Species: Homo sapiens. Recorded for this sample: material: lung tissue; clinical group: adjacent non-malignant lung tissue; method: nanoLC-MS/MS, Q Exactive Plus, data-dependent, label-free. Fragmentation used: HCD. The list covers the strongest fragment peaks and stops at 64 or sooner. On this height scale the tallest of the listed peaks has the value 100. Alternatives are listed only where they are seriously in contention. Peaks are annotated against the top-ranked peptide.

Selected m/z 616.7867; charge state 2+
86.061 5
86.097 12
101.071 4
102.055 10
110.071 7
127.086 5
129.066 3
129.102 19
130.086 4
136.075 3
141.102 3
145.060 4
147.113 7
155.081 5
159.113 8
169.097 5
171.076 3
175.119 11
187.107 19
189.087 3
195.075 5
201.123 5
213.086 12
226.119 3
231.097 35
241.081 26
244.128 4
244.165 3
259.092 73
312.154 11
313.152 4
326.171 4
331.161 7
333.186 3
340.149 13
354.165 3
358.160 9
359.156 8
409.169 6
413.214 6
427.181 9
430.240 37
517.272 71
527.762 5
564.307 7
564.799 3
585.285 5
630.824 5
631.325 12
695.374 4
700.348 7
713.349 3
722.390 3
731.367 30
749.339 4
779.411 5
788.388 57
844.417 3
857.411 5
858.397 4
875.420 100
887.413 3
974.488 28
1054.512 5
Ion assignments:
- 175.119: y1
- 333.186: y3
- 430.240: y4
- 517.272: y5
- 731.367: y7
- 788.388: y8
- 875.420: y9
- 974.488: y10
- 259.092: b2
- 358.160: b3
- 413.214: y4-NH3
- 713.349: y7-H2O
- 857.411: y9-H2O
- 858.397: y9-NH3
- 241.081: b2-H2O
- 340.149: b3-H2O
- 427.181: b4-H2O
- 102.055: a1
- 231.097: a2
- 127.086: internal PG-CO
- 145.060: internal SG
- 155.081: internal PG
- 159.113: internal VS-CO
- 169.097: internal VS-H2O
- 187.107: internal VS
- 226.119: internal VSG-H2O
- 244.128: internal VSG
- 359.156: internal VSGN[Deamidated]
Ranked matches: {"EEVSGN[Deamidated]VSPGTR": "strong, 90%"}
Elemental formula: C49H81N15O22 | Monoisotopic mass: 1231.5681 Da | Error: -7.5 ppm | Share of listed intensity explained: 74% | From protein: Fibrinogen alpha chain (FGA, P02671) | Order not shown by the fragments: N6-V7, G10-T11